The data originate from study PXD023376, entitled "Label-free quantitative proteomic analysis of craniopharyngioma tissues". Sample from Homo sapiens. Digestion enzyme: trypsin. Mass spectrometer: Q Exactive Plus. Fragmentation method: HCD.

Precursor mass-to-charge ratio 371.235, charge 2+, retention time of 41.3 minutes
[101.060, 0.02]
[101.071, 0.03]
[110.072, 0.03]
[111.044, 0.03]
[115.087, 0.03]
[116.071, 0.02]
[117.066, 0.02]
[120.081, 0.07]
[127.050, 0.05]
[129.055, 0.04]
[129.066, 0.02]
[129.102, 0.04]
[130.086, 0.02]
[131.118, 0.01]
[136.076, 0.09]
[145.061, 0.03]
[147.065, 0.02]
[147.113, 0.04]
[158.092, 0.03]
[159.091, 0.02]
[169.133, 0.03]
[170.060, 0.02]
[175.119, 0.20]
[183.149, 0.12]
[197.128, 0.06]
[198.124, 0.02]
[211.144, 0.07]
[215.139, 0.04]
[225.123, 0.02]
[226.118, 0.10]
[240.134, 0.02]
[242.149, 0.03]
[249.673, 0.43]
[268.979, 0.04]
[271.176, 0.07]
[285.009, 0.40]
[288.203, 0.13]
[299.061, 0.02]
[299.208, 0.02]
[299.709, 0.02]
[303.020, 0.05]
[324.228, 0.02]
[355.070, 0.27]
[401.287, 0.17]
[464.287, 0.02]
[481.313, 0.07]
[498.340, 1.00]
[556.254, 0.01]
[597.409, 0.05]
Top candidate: GSVPILR
ID confidence: 98%
Modified residues: none | Chemical formula: C33H60N10O9 | Share of listed intensity explained: 64% | Bond coverage: 5 of 6 | Protein match: Protein 4.2 (EPB42, P16452) | Order taken from the database: G1-S2
Explained peaks: 175.119 y1 +R, 288.203 y2 +L, 401.287 y3 +I, 498.340 y4 +P, 249.673 y4²⁺, 597.409 y5 +V, 299.208 y5²⁺, 145.061 b2 +GS, 158.092 y1-NH3, 271.176 y2-NH3, 481.313 y4-NH3, 127.050 b2-H2O, 226.118 b3-H2O, 117.066 a2, 169.133 internal-VP-CO, 183.149 internal-PI-CO, 197.128 internal-VP, 211.144 internal-PI, 324.228 internal-PIL